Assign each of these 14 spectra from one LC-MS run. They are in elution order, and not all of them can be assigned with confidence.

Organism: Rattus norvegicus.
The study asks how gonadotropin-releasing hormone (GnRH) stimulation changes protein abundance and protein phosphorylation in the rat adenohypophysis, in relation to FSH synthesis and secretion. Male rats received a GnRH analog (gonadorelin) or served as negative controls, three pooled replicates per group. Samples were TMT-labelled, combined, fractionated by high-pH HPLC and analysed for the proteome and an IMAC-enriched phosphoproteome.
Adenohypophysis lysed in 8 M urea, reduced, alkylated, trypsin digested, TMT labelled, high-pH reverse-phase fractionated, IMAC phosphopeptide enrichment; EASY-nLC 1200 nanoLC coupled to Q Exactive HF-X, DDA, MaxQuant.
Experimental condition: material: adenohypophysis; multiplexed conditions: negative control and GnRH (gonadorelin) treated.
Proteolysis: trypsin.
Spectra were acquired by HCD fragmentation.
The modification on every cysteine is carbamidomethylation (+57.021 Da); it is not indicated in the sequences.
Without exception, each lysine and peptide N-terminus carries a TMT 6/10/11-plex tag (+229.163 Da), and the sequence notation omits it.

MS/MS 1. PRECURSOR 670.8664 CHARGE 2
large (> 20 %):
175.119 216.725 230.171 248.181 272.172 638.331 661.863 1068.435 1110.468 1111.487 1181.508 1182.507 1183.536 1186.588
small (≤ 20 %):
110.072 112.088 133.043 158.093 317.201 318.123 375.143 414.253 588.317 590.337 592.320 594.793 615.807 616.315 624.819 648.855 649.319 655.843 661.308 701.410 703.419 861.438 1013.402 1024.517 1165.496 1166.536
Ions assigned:
175.119,y1+
1024.517,y10+
317.201,b1+
590.337,b4+
703.419,b5+
158.093,y1-NH3+
661.863,parent-H2O++
112.088,imm R-NH3
230.171,cleaved tag
Match: SSSVITSSSTR
P(correct): 75%
Other contenders: other (confidence 25%)
Neutral mass: 1339.718 Da

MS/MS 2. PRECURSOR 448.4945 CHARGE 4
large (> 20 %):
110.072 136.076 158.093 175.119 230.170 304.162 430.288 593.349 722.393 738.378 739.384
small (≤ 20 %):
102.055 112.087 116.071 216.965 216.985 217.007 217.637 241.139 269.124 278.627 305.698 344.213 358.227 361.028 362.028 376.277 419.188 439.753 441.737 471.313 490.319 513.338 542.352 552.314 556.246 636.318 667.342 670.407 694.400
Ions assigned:
175.119,y1+
304.162,y2+
419.188,y3+
556.246,y4+
278.627,y4++
358.227,b1+
471.313,b2+
542.352,b3+
670.407,b4+
158.093,y1-NH3+
552.314,b8-H2O++
102.055,imm E
110.072,imm H
112.087,imm R-NH3
230.170,cleaved tag
Match: QLAQHVQSLHDER at M+1
P(correct): 99%
Molecular formula: C73[13C]4H125N24[15N]O24
Matched intensity: 48%
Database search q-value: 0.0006
From protein: Myosin phosphatase Rho interacting protein (Mprip, A0A0G2JUR5)
Residues: 1099-1111
Neutral mass: 1789.949 Da (M+1 peak)

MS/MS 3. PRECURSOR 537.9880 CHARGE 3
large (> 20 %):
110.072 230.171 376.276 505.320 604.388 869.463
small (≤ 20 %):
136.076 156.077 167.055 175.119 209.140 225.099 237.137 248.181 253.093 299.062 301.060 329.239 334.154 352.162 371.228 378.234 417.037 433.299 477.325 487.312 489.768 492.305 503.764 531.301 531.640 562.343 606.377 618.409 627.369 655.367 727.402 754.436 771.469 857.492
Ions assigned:
376.276,y1+
505.320,y2+
618.409,y3+
378.234,y4++
627.369,y9++
857.492,b6+
487.312,y2-H2O+
225.099,int(SH)
371.228,int(LVAS)
110.072,imm H
230.171,cleaved tag
Match: Q[+0.9840]QLVASHLEK
P(correct): 30%
Other contenders: QQ[+0.9840]LVASHLEK (confidence 10%); other (confidence 60%)
Too few site-determining ions to place the modification firmly.
Neutral mass: 1610.942 Da

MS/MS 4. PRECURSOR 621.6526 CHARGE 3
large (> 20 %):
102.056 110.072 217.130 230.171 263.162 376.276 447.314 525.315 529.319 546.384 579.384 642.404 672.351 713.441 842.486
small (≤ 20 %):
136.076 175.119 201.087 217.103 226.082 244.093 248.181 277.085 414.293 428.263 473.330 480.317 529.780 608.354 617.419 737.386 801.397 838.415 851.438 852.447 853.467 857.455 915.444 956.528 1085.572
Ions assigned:
376.276,y1+
447.314,y2+
546.384,y3+
617.419,y4+
838.415,b5+
102.056,imm E
136.076,imm Y
230.171,cleaved tag
Match: YSQETM[+15.9949]EMAVAK at M+1
P(correct): 35%
Other contenders: YSQETMEM[+15.9949]AVAK at M+1 (confidence 30%); other (confidence 35%)
Too few site-determining ions to place the modification firmly.
Neutral mass: 1861.936 Da (M+1 peak)

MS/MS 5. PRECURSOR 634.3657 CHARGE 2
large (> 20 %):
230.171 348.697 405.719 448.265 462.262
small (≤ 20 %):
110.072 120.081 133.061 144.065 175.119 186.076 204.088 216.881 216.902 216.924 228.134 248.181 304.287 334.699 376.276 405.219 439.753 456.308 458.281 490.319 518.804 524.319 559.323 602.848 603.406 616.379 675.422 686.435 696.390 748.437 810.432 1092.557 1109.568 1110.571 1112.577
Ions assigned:
133.061,y1+
458.281,b2+
696.390,b4+
348.697,b4++
810.432,b5+
405.719,b5++
462.262,b6++
518.804,b7++
228.134,int(NI)
110.072,imm H
230.171,cleaved tag
Match: IDTHNIIVN
P(correct): 99%
Molecular formula: C53[13C]4H95N14[15N]O17
Precursor error: +2.6 ppm
Matched intensity: 55%
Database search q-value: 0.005
From protein: ATPase Get3 (Get3, G3V9T7)
Residues: 270-278
Neutral mass: 1266.717 Da
Peptide ends: one end was not made by the enzyme

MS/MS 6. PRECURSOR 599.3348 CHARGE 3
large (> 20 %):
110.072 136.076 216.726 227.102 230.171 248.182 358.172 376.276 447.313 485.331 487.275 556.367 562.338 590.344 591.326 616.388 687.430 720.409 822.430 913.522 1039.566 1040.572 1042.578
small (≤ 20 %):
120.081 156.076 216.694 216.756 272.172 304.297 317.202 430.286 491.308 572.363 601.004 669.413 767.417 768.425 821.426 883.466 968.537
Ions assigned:
376.276,y1+
447.313,y2+
562.338,y3+
720.409,y5+
883.466,y6+
430.286,b2+
616.388,b4+
687.430,b5+
913.522,b7+
669.413,b5-H2O+
136.076,imm Y
230.171,cleaved tag
Match: ISVSAPEYGTDAK
P(correct): 99%
Molecular formula: C74[13C]8H132N16[15N]2O26
Precursor error: +3.1 ppm
Matched intensity: 37%
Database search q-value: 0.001
From protein: Proline-rich coiled-coil 2C (Prrc2c, A0ABK0LXS5)
Residues: 2136-2148
Neutral mass: 1794.983 Da
Peptide ends: one end was not made by the enzyme

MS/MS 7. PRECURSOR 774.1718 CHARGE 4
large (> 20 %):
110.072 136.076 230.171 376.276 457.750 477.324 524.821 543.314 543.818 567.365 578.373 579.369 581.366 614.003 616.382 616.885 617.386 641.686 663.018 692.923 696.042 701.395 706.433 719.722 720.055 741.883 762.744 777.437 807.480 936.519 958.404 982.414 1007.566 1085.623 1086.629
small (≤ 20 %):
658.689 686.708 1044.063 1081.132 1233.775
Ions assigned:
376.276,y1+
477.324,y2+
578.373,y3+
706.433,y4+
807.480,y5+
936.519,y6+
1007.566,y7+
777.437,b5+
457.750,b6++
692.923,b8++
614.003,b12+++
663.018,b13+++
696.042,b14+++
719.722,b15+++
110.072,imm H
230.171,cleaved tag
720.055,b15+++ isotope
Match: EAFTVHLKPDENM[+15.9949]VAETQTTK at M+1
P(correct): 80%
Other contenders: EAFTVHLKP[+15.9949]DENMVAETQTTK at M+1 (confidence 20%)
Too few site-determining ions to place the modification firmly.
Neutral mass: 3092.658 Da (M+1 peak)

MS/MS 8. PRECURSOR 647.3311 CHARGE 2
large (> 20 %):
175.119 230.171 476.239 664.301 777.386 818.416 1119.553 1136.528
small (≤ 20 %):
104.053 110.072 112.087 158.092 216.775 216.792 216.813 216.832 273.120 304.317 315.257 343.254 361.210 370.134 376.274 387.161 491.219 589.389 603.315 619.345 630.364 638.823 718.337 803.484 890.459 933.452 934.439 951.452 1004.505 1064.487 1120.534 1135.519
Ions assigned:
175.119,y1+
630.364,y5+
818.416,y7+
933.452,y8+
361.210,b1+
476.239,b2+
664.301,b4+
777.386,b5+
890.459,b6+
1004.505,b7+
1119.553,b8+
158.092,y1-NH3+
273.120,y2-NH3+
387.161,y3-NH3+
638.823,parent-NH3++
104.053,imm M
112.087,imm R-NH3
230.171,cleaved tag
Match: MN[+0.9840]GMLLNDR
P(correct): 99%
Molecular formula: C50[13C]4H93N14[15N]O17S2
Precursor error: +4.4 ppm
Matched intensity: 61%
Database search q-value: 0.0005
Neutral mass: 1292.648 Da

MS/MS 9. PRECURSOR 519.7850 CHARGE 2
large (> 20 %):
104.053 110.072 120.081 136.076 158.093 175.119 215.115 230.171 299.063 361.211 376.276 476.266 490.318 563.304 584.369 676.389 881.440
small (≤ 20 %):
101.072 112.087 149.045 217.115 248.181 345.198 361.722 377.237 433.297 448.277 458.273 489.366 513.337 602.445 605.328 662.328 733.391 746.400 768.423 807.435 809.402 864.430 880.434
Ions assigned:
175.119,y1+
476.266,y4+
662.328,y6+
377.237,b1+
448.277,b2+
563.304,b3+
676.389,b4+
807.435,b5+
158.093,y1-NH3+
215.115,y2-NH3+
104.053,imm M
112.087,imm R-NH3
120.081,imm F
230.171,cleaved tag
Match: FADLMGR
P(correct): 98%
Molecular formula: C43[13C]4H76N11[15N]O12S
Precursor error: +2.3 ppm
Matched intensity: 50%
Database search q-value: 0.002
From protein: Synaptic vesicle membrane protein VAT-1 homolog (Vat1, Q3MIE4)
Residues: 101-107
Neutral mass: 1037.555 Da
Peptide ends: one end was not made by the enzyme

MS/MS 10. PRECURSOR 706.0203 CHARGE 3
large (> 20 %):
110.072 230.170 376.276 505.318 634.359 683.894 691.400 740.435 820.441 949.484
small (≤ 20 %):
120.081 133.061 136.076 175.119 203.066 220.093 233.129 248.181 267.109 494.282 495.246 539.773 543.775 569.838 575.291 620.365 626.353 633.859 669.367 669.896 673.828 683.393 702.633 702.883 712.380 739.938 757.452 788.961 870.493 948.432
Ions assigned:
133.061,y1+
220.093,y2+
494.282,b2+
203.066,y2-NH3+
120.081,imm F
136.076,imm Y
230.170,cleaved tag
Match: YTPSGQSGAAASESLFISN
P(correct): 60%
Other contenders: other (confidence 40%)
Neutral mass: 2115.039 Da

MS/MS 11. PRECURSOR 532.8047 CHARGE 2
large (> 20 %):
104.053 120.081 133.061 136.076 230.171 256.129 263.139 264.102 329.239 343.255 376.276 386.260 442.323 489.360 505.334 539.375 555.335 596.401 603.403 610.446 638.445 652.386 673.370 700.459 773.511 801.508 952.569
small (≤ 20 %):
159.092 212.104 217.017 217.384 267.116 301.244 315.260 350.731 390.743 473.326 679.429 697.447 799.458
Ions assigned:
133.061,y1+
264.102,y2+
329.239,b1+
442.323,b2+
539.375,b3+
638.445,b4+
801.508,b5+
301.244,a1+
610.446,a4+
773.511,a5+
263.139,int(VY)
104.053,imm M
136.076,imm Y
230.171,cleaved tag
Match: VLPVYMN
P(correct): 99%
Molecular formula: C47[13C]4H82N9[15N]O12S
Precursor error: +0.9 ppm
Matched intensity: 49%
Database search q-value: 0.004
Neutral mass: 1063.595 Da
Peptide ends: one end was not made by the enzyme

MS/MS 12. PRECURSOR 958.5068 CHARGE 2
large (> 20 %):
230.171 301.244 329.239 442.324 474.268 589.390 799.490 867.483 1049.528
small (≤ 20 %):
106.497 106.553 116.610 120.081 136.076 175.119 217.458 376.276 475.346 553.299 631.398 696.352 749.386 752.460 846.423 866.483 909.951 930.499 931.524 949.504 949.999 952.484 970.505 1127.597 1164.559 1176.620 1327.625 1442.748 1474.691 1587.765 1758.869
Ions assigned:
175.119,y1+
474.268,y4+
952.484,y8+
1049.528,y9+
1164.559,y10+
1327.625,y11+
1474.691,y12+
1587.765,y13+
329.239,b1+
442.324,b2+
589.390,b3+
752.460,b4+
867.483,b5+
1127.597,b7+
1442.748,b10+
301.244,a1+
949.504,parent-H2O++
949.999,parent-NH3++
120.081,imm F
136.076,imm Y
230.171,cleaved tag
Match: VLFYDPYLSDGIER
P(correct): 99%
Molecular formula: C87[13C]4H135N18[15N]O26
Precursor error: +3.1 ppm
Matched intensity: 79%
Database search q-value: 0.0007
From protein: C-terminal-binding protein 1 (Ctbp1, Q9Z2F5)
Residues: 189-202
Neutral mass: 1914.999 Da
Peptide ends: one end was not made by the enzyme

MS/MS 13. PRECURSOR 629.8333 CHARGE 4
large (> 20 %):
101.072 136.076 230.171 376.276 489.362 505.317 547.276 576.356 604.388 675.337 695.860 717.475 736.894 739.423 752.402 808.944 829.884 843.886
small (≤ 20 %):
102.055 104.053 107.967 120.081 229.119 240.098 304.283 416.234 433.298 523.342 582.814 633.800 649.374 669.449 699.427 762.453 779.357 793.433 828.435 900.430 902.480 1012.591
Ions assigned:
376.276,y1+
489.362,y2+
604.388,y3+
717.475,y4+
736.894,y10++
793.433,y11++
416.234,b2+
547.276,b3+
675.337,b4+
229.119,int(LD)
101.072,imm Q
102.055,imm E
104.053,imm M
136.076,imm Y
230.171,cleaved tag
Match: DAMQQQLAEYQELLDIK, carrying a sodium ion in place of a proton (+21.982 Da) at an undetermined site
P(correct): 90%
From protein: Lamin B2 (Lmnb2, D3ZLC1)
Residues: 361-377
Neutral mass: 2515.304 Da

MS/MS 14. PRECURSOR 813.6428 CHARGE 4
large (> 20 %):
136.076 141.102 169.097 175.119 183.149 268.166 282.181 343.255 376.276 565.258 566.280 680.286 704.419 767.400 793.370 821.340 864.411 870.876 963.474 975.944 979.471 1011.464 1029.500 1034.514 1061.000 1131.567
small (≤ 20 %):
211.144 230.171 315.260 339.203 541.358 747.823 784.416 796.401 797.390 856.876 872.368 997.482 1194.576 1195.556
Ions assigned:
175.119,y1+
565.258,y5+
680.286,y6+
793.370,y7+
864.411,y8+
963.474,y9+
1034.514,y10+
1131.567,y11+
566.280,y11++
1029.500,y19++
343.255,b1+
541.358,b3+
704.419,b4+
1194.576,b8+
315.260,a1+
141.102,int(PA-CO)
169.097,int(PA)
183.149,int(PL-CO)
211.144,int(PL)
268.166,int(AVP)
282.181,int(PLA)
339.203,int(AVPA)
136.076,imm Y
230.171,cleaved tag
Match: LPTYCNTDYDM[+15.9949]VPLAVPAVALDSSTDR + a sodium ion in place of a proton (+21.982 Da) (site open)
P(correct): 40%
Other contenders: other (confidence 60%)
Neutral mass: 3250.542 Da